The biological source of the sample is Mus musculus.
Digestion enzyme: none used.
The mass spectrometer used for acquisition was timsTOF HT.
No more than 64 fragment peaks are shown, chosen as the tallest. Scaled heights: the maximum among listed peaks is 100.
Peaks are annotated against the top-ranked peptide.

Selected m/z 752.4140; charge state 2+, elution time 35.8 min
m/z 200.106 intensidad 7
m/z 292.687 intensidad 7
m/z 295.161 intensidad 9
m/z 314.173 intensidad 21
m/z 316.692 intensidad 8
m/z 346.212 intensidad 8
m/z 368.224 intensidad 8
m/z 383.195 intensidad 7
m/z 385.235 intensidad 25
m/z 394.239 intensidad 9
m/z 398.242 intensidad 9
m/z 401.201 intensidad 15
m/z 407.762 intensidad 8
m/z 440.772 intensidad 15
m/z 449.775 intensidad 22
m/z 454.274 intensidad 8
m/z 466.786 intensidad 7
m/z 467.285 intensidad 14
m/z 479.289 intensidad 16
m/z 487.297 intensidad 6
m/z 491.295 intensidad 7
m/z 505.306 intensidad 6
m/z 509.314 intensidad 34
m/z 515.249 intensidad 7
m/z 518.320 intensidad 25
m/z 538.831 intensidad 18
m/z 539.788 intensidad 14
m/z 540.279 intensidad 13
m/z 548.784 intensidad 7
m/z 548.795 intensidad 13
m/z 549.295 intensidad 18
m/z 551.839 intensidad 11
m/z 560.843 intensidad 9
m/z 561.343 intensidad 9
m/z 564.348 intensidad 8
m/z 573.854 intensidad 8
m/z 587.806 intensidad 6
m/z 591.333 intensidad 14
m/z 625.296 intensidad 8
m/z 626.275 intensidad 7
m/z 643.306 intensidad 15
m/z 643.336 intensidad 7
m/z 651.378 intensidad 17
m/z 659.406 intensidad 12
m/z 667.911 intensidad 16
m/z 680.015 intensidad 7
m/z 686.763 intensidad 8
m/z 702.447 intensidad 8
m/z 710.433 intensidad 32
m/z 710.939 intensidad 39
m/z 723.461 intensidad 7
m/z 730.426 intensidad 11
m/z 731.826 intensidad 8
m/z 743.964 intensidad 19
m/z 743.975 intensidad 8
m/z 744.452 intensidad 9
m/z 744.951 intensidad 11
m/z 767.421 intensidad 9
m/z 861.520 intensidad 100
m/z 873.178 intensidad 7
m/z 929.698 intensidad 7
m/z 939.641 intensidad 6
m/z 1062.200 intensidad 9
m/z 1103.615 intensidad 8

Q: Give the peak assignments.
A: 295.161 y2 +YL, 564.348 y4 +RL, 651.378 y5 +S, 861.520 y7 +PL, 1103.615 y9 +NQ, 314.173 b3 +AEI, 401.201 b4 +S, 515.249 b5 +N, 643.306 b6 +Q, 548.795 b10++, 383.195 b4-H2O, 625.296 b6-H2O, 626.275 b6-NH3, 539.788 b10-H2O++, 540.279 b10-NH3++, 454.274 int. PLSR, 730.426 int. PLSRLY

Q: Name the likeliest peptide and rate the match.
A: AEISNQPLSRLYL - 99%

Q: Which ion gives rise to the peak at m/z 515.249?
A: Assignment for m/z 515.249: b5, i.e. the first 5 residues (AEISN), charge 1+.